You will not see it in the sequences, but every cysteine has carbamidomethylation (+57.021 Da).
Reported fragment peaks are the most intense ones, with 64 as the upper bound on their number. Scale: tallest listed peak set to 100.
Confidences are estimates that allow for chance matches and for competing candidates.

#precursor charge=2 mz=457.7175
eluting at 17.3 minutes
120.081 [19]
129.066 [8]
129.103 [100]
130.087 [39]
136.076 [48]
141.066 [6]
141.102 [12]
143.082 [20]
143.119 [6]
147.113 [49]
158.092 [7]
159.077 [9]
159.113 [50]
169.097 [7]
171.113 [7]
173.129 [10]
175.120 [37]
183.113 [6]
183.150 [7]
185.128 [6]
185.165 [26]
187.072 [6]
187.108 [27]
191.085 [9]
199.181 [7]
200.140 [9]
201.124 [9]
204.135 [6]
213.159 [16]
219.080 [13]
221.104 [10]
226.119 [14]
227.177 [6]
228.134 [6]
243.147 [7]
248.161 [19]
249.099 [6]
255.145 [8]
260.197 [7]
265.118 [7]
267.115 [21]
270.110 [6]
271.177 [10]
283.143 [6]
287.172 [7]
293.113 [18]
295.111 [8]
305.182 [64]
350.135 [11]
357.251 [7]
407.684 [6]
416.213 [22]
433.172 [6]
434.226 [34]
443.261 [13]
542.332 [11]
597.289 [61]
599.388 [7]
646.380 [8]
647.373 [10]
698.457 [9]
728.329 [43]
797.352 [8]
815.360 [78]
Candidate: VSMYEGTK
Estimated confidence: near certain, 99%
Competing matches: none close
PTMs: none | Formula: C39H63N9O14S | Calculated monoisotopic mass: 913.4215 Da | Explained intensity: 67% | Backbone bonds with an ion: 7 of 7 | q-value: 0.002 | Observed mass: 913.420 Da
Annotation:
129.103  y1-H2O
130.087  y1-NH3
136.076  imm. Y
141.066  int GT-H2O
147.113  y1
159.077  int GT
159.113  a2
169.097  b2-H2O
187.072  int EG
187.108  b2
191.085  int SM-CO
219.080  int SM
248.161  y2
265.118  int YE-CO
267.115  int MY-CO
287.172  y3-H2O
293.113  int YE
295.111  int MY
305.182  y3
350.135  int YEG
416.213  y4-H2O
434.226  y4
597.289  y5
728.329  y6
797.352  y7-H2O
815.360  y7

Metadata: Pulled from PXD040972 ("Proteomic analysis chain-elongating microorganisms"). The protease used was trypsin. Recorded with HCD fragmentation (instrument: Q Exactive).